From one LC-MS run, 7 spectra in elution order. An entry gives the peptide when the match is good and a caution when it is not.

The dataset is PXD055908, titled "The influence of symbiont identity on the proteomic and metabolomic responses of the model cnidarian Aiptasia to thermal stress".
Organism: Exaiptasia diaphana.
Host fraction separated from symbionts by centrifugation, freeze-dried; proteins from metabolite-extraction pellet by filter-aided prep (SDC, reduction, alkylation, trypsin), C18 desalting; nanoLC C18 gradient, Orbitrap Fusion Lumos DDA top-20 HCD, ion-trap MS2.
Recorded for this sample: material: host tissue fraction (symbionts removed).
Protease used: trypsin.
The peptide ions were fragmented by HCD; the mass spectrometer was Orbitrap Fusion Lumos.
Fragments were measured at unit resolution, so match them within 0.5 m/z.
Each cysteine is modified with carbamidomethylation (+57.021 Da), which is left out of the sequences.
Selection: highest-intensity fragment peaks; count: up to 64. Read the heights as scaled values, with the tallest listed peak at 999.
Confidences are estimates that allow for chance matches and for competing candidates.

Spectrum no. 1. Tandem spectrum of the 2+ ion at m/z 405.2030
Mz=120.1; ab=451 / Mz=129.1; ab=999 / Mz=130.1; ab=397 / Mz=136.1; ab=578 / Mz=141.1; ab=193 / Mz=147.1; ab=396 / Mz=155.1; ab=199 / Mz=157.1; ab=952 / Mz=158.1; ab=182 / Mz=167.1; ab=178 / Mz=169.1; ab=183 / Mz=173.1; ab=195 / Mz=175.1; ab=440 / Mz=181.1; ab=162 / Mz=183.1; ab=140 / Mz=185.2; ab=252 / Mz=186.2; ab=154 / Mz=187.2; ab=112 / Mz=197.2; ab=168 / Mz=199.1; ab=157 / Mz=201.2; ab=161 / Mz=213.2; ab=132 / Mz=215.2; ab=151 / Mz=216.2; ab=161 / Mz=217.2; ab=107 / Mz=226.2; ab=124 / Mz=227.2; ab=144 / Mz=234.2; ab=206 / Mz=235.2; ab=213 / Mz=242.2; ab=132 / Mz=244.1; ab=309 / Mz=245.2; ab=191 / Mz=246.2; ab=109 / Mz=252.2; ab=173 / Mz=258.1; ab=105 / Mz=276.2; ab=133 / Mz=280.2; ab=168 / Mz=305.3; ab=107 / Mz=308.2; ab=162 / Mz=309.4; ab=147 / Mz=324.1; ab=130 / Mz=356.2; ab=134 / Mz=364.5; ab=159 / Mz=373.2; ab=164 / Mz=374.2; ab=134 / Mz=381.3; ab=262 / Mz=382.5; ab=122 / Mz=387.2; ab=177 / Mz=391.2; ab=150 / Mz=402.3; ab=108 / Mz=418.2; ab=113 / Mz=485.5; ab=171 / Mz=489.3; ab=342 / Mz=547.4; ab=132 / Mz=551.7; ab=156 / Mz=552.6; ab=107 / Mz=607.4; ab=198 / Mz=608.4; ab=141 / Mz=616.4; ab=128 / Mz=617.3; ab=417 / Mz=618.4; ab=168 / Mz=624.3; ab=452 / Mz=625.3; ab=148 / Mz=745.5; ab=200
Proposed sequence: unassigned
Precursor neutral mass: 808.391 Da

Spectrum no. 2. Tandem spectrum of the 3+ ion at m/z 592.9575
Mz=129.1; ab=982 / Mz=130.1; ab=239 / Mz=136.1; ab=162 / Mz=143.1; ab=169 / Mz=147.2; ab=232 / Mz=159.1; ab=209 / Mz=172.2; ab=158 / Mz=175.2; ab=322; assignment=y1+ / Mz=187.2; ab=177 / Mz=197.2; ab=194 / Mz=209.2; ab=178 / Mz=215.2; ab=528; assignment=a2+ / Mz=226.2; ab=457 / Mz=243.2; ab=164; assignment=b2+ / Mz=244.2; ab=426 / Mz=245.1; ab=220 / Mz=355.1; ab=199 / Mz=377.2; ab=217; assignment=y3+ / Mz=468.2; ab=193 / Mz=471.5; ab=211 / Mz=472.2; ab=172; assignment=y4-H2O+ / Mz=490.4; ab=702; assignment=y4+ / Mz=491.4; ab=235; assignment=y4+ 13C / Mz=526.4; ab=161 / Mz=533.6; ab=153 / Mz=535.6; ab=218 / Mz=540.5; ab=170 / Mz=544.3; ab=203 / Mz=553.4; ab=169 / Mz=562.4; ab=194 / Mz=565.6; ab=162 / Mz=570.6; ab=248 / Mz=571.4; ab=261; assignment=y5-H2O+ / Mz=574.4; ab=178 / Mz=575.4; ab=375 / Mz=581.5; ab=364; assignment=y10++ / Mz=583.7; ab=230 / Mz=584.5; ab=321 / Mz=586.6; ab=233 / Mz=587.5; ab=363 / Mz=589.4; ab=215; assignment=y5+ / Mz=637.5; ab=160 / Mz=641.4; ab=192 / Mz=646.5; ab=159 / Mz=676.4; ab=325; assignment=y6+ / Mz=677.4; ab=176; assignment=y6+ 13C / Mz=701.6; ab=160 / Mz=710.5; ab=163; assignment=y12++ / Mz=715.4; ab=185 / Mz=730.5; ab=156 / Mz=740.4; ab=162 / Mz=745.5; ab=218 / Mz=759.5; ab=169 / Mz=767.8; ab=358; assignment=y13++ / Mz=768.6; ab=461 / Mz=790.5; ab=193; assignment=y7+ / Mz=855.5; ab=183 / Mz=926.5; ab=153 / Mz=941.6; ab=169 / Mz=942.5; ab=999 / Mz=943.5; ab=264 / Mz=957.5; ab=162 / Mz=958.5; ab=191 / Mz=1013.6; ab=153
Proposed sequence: ELDEEKDKNSVLSDR (very high)
Modifications: none | Monoisotopic mass: 1775.8537 Da | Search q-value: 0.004 | Precursor neutral mass: 1775.851 Da

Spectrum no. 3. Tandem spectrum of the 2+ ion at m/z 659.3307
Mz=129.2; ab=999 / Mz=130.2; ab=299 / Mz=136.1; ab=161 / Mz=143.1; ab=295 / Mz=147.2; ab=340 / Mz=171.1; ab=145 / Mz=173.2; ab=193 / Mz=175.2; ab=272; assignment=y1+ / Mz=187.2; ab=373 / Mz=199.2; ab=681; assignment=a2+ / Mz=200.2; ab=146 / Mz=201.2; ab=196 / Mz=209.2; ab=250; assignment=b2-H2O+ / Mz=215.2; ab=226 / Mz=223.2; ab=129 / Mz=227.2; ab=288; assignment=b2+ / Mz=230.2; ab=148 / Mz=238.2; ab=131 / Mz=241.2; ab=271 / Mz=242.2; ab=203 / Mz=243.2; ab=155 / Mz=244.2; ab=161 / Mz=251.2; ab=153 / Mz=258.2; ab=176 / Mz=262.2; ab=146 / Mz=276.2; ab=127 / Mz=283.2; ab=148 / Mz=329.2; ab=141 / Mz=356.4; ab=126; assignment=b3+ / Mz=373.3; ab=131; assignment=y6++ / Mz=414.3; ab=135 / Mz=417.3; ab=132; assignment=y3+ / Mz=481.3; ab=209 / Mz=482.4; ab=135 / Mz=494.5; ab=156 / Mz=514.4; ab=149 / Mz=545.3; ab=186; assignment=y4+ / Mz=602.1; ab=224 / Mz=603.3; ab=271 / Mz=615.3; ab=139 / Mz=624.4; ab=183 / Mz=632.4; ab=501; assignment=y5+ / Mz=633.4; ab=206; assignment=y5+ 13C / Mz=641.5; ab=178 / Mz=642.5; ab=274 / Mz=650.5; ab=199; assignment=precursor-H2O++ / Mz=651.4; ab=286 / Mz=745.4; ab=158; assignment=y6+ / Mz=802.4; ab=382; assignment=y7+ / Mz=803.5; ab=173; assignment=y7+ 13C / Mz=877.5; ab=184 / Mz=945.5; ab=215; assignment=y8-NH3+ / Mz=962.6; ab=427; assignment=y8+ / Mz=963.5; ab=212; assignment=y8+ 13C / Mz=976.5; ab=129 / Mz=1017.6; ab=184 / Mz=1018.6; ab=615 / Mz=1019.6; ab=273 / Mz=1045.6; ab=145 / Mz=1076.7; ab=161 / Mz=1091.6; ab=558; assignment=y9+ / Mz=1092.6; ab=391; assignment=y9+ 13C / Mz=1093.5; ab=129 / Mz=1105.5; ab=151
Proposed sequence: IIECGISQQNR (very high)
Modifications: only the fixed ones | Monoisotopic mass: 1316.6507 Da | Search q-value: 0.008 | Precursor neutral mass: 1316.647 Da

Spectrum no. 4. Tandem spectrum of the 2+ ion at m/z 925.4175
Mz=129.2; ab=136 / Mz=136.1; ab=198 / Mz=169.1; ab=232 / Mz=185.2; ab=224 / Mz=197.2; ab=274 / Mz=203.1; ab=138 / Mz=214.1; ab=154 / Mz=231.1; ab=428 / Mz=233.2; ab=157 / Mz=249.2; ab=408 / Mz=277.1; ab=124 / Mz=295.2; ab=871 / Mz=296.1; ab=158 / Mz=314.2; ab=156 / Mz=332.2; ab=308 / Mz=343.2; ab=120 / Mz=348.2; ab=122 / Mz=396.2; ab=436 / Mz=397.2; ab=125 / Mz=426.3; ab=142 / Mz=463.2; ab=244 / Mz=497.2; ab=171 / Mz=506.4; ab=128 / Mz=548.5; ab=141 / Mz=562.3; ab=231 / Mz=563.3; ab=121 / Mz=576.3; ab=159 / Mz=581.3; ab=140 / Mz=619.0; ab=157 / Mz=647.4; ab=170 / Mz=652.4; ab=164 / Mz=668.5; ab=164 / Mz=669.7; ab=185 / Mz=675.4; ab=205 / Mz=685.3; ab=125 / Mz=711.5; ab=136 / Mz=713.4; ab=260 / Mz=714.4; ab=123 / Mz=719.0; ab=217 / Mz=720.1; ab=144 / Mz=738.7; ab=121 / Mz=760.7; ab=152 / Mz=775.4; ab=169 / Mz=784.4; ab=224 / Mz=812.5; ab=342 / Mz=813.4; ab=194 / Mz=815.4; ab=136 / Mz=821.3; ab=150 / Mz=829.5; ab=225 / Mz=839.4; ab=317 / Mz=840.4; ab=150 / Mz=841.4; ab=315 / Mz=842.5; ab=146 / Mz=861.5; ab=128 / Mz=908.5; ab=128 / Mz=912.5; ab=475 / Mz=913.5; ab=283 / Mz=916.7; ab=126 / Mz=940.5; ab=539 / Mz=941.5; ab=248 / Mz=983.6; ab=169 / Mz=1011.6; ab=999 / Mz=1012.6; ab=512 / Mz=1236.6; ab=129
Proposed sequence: not identified
Precursor neutral mass: 1848.820 Da

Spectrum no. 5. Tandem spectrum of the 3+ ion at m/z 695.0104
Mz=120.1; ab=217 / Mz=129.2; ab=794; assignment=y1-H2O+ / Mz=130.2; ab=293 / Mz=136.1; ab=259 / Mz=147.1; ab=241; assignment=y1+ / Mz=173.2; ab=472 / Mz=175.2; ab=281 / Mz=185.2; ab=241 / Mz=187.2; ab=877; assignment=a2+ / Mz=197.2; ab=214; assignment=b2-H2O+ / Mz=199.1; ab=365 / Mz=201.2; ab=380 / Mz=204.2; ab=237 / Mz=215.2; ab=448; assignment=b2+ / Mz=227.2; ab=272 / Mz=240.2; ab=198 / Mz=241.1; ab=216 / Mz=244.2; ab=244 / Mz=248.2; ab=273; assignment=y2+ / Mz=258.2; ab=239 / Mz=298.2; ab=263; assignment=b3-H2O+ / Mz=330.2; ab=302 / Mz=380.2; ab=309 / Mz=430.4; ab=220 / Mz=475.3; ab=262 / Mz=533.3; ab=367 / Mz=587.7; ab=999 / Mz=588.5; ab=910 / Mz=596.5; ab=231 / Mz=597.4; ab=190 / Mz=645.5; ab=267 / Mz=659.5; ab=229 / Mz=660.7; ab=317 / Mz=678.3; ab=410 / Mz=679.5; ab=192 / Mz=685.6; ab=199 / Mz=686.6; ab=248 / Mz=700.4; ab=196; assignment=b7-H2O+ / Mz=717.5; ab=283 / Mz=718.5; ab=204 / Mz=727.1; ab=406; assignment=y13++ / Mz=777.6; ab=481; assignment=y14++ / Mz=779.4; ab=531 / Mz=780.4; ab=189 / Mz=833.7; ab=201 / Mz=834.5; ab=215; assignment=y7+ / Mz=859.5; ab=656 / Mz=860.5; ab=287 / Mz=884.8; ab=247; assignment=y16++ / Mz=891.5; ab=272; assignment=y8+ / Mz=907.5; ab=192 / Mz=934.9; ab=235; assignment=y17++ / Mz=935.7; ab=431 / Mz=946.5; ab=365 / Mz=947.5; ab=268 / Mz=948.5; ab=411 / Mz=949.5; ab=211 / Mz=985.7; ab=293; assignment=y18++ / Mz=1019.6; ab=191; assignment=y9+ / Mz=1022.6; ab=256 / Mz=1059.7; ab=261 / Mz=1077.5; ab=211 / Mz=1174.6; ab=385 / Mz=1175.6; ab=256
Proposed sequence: ITTTLTSDACKGTENEITK (very high)
Modifications: only the fixed ones | Monoisotopic mass: 2082.0151 Da | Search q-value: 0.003 | Precursor neutral mass: 2082.009 Da

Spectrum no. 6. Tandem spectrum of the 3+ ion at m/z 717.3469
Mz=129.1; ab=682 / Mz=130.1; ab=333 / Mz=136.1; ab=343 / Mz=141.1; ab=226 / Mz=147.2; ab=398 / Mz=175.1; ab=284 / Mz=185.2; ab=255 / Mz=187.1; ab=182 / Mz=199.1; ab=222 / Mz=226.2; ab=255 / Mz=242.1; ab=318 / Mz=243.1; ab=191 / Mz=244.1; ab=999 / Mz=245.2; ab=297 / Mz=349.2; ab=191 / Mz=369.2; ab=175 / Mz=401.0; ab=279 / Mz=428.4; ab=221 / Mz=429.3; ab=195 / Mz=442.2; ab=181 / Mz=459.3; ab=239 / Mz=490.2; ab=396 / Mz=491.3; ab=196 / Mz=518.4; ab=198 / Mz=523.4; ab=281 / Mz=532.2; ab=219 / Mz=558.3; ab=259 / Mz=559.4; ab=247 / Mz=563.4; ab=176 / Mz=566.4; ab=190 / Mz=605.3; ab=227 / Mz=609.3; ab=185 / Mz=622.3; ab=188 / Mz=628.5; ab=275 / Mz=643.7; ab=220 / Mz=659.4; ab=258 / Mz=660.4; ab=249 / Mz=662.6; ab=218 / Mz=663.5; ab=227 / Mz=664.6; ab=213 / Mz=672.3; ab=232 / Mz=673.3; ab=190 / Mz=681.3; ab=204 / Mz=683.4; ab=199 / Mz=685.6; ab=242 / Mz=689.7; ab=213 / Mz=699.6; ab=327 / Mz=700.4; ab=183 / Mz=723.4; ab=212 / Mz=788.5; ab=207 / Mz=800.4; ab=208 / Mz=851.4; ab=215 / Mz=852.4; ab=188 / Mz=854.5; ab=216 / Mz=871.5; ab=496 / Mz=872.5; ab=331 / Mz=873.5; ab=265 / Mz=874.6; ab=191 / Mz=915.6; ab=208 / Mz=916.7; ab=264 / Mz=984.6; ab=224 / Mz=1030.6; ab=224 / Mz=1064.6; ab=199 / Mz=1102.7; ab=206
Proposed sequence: unknown
Precursor neutral mass: 2149.019 Da

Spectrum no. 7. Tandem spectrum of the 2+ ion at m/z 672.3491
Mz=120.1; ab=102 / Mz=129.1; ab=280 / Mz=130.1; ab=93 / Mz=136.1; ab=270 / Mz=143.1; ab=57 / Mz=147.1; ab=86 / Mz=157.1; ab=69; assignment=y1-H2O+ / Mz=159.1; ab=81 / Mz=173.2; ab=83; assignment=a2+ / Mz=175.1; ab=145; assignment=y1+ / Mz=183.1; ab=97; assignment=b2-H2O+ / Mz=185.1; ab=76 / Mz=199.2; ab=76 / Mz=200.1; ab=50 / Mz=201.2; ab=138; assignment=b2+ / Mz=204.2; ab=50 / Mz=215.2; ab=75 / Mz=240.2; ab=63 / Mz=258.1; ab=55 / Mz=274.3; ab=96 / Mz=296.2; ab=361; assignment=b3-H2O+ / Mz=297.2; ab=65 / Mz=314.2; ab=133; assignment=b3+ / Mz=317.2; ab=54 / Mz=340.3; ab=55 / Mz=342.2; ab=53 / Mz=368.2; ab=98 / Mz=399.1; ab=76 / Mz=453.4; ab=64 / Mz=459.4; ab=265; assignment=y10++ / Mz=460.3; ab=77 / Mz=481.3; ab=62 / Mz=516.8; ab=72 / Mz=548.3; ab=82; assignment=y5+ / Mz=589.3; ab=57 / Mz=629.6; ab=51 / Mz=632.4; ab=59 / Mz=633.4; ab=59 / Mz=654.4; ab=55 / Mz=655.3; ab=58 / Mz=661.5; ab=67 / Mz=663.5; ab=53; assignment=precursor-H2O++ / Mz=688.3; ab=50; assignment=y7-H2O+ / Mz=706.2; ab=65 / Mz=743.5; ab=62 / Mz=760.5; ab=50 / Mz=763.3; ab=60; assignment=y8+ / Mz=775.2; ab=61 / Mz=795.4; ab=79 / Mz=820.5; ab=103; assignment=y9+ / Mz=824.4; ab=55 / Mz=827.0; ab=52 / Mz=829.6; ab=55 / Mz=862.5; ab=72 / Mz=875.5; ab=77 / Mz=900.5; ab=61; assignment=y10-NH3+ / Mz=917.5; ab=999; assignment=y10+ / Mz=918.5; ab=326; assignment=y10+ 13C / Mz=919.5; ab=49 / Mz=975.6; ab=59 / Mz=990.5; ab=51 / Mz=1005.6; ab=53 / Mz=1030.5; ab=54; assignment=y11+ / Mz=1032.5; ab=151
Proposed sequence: ISLLPGGSAGNSDR (very high)
Modifications: none | Monoisotopic mass: 1342.6841 Da | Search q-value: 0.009 | Precursor neutral mass: 1342.684 Da